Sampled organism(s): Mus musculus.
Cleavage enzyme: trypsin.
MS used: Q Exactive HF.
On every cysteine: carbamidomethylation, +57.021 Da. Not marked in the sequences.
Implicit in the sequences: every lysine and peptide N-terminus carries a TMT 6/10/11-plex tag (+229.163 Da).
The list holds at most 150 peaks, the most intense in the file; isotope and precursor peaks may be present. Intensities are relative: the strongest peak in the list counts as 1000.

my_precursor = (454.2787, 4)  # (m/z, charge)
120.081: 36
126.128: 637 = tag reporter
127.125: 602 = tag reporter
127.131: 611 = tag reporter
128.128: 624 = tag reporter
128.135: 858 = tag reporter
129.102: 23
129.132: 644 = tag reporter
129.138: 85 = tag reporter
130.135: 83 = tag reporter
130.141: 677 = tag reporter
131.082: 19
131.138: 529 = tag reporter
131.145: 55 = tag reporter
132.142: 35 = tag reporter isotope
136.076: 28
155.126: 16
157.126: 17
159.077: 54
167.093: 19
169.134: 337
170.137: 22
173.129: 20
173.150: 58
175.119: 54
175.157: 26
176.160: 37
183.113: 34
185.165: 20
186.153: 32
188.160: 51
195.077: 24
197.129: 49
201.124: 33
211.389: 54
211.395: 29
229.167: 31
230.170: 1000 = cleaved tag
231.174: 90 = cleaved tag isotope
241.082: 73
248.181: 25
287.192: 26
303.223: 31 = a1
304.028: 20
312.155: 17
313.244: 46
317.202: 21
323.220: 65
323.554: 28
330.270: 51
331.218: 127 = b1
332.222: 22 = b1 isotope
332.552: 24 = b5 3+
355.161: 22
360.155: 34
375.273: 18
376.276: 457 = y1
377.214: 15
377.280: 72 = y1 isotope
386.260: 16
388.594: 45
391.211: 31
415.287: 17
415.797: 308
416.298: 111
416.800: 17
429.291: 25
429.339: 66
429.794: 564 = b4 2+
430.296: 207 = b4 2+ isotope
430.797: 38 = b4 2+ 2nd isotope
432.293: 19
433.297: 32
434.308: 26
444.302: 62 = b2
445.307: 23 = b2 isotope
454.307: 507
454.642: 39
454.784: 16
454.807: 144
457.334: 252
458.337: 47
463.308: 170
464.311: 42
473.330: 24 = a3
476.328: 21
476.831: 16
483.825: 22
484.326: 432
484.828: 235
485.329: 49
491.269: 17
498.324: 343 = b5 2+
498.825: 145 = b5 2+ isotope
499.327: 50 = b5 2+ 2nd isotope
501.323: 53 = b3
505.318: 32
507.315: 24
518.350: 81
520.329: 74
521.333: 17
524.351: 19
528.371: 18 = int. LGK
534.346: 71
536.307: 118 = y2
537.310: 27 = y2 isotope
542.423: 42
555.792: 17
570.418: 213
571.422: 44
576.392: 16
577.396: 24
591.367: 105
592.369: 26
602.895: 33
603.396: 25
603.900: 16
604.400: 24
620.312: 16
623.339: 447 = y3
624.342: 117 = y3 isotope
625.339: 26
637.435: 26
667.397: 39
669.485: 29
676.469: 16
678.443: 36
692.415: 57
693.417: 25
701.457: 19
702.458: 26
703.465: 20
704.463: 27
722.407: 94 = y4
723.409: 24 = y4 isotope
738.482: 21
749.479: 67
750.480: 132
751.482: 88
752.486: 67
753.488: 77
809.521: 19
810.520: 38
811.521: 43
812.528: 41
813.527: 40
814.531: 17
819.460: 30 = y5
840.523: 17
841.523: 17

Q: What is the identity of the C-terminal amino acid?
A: K, that is, lysine.

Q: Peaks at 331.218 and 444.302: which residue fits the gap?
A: A residue mass of 113.084, that of leucine or isoleucine (L/I), matches the observed gap of 113.084.

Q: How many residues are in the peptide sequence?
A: The peptide is 10 residues long.

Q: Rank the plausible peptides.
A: TLGKHPVSCK
Estimated probability: 99%